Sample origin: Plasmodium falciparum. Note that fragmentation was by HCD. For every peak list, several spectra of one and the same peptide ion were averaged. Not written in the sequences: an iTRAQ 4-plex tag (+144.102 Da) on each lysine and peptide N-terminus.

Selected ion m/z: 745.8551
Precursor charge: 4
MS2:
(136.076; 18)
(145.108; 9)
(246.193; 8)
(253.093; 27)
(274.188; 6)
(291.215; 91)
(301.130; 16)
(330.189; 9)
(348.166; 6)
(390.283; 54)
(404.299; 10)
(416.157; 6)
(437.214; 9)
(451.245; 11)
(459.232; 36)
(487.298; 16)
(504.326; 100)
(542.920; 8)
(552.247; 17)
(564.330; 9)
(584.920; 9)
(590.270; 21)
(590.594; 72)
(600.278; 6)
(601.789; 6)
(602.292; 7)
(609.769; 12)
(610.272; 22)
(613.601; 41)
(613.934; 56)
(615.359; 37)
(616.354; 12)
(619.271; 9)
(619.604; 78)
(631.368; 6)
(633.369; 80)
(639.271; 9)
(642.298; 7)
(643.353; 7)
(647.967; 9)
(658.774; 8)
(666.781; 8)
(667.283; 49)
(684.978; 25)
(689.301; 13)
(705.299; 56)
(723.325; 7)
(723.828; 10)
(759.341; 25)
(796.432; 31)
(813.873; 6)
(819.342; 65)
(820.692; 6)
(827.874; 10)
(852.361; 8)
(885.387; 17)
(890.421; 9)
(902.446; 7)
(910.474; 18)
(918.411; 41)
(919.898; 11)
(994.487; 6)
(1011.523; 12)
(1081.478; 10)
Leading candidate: ANEMDNVYHDIAHDSLTNYENVK 0.99
Intensity explained: 77%
Residues whose order the peaks leave open: A1-N2
Assigned peaks: imm Y = 136.076; tag ion = 145.108; int. HD = 253.093; y1-NH3+ = 274.188; y1+ = 291.215; int. YH = 301.130; b2+ = 330.189; y2+ = 390.283; int. YHD = 416.157; int. HDIA = 437.214; b3+ = 459.232; y3-NH3+ = 487.298; y3+ = 504.326; b13+++ = 552.247; b4+ = 590.270; b14+++ = 590.594; b9++ = 609.769; y4-H2O+ = 615.359; y4-H2O+ 13C = 616.354; b15+++ = 619.604; y4+ = 633.369; b10-NH3++ = 658.774; b10++ = 667.283; b5+ = 705.299; b11++ = 723.828; b12++ = 759.341; y5+ = 796.432; b6+ = 819.342; b13++ = 827.874; b14++ = 885.387; a7+ = 890.421; y6+ = 910.474; b7+ = 918.411; b15-H2O++ = 919.898; y7-NH3+ = 994.487; y7+ = 1011.523; b8+ = 1081.478